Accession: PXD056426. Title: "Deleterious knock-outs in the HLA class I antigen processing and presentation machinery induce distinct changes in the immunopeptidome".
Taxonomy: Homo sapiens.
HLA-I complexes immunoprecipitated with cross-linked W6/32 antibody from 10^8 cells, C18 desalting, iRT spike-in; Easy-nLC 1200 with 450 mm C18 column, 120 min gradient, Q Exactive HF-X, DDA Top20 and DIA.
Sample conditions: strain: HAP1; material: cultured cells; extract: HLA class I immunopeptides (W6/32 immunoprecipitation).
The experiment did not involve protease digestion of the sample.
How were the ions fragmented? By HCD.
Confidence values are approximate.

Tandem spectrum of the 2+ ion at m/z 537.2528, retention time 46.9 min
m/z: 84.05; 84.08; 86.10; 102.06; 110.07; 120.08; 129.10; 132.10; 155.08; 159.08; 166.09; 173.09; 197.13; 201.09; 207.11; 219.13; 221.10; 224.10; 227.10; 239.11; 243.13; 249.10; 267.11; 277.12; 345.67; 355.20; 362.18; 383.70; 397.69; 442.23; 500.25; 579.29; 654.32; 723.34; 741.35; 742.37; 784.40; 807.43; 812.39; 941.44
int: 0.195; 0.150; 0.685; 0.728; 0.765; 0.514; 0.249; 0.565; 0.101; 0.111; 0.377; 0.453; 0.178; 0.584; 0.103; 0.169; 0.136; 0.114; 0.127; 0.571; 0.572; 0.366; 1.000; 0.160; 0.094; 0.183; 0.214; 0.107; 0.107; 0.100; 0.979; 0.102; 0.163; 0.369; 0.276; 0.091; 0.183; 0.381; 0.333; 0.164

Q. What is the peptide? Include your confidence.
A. AEIQHAEEF
Confidence in the match: secure

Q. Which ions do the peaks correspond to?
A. 84.05: imm. E-H2O, 86.10: imm. L/I, 102.06: imm. E, 110.07: imm. H, 120.08: imm. F, 166.09: y1+, 173.09: a2+, 201.09: b2+, 277.12: y2-H2O+, 442.23: b4+, 579.29: b5+

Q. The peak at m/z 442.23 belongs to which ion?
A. The signal at m/z 442.23 is annotated b4+: the first 4 residues (AEIQ), charge 1+.

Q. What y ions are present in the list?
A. y1.

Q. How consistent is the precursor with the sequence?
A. Theoretical m/z 537.2485; mass error +7.9 ppm.